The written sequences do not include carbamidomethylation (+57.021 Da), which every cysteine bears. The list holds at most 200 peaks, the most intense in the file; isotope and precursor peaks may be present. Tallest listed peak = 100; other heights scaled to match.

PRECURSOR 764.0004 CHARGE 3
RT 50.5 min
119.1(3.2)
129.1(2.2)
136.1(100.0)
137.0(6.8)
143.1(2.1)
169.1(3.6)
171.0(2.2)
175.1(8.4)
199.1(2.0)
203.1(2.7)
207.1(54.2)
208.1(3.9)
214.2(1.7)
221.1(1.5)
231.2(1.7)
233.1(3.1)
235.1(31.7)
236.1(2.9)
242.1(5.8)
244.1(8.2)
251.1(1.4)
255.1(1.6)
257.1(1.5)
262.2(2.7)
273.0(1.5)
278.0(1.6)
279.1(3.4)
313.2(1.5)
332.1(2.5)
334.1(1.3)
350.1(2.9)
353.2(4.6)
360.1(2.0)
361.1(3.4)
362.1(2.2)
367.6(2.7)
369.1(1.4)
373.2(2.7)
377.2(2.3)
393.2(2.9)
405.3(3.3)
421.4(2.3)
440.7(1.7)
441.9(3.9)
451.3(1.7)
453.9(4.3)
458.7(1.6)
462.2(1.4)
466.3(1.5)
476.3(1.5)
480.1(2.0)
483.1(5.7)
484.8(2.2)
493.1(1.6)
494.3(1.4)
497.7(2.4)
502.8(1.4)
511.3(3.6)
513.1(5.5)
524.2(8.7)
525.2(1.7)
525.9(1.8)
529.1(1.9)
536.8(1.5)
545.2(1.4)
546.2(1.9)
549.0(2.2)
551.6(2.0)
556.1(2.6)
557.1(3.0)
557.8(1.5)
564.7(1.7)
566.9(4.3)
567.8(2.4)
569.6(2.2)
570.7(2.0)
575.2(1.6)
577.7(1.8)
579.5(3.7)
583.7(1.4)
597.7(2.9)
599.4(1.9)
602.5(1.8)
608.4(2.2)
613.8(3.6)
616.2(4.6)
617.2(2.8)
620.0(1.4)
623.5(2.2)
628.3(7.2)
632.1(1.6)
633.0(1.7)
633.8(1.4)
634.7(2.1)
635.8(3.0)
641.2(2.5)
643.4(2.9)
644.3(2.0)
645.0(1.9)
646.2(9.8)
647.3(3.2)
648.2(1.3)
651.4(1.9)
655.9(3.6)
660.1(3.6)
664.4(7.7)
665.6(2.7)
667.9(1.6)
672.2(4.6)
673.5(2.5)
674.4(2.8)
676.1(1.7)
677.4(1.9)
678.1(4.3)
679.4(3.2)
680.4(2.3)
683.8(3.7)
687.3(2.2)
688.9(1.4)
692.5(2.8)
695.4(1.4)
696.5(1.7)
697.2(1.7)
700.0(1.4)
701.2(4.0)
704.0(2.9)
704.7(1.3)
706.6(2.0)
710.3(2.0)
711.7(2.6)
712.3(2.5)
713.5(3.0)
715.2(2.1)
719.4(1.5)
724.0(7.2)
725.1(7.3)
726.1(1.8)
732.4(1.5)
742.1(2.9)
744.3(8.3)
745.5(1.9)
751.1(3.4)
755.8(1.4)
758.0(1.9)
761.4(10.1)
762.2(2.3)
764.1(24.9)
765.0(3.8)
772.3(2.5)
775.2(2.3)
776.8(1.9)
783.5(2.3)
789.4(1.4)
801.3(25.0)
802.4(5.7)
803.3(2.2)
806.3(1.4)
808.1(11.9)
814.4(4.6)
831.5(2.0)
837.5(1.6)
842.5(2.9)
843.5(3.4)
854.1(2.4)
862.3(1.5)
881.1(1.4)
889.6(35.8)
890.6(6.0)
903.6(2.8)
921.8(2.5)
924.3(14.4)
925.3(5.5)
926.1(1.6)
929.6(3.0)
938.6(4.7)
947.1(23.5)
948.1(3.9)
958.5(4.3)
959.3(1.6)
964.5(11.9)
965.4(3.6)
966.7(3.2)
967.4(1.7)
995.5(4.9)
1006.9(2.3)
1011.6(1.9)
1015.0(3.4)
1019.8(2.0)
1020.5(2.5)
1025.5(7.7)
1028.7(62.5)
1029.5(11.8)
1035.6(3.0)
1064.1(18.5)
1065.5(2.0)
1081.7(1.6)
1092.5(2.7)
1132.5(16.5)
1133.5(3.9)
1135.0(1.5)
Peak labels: y1 = 175.1, y3 = 361.1, y4 = 524.2, y5 = 687.3, y6 = 744.3, y7 = 801.3, y8 = 964.5, y10 = 1132.5, y14(2+) = 808.1, y15(2+) = 889.6, y16(2+) = 947.1, y17(2+) = 1028.7, y18(2+) = 1064.1, b2 = 235.1, b4 = 513.1, a2 = 207.1, Y immonium = 136.1, y4+i = 525.2, y6+i = 745.5, y10+i = 1133.5
Peptide matches:
  YAYDYNRPDPAYGGYYADR - 99%
Mods: none
Share of listed intensity explained: 45%
Bond coverage: 13 of 18
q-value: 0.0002

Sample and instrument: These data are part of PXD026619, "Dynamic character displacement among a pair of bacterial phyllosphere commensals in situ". Species in the dataset: Rhizobium sp. Leaf68 and Sphingomonas sp. Leaf257. The protease used was trypsin. Instrument and fragmentation method: Orbitrap Fusion, HCD. Fragment tolerance: 0.5 m/z.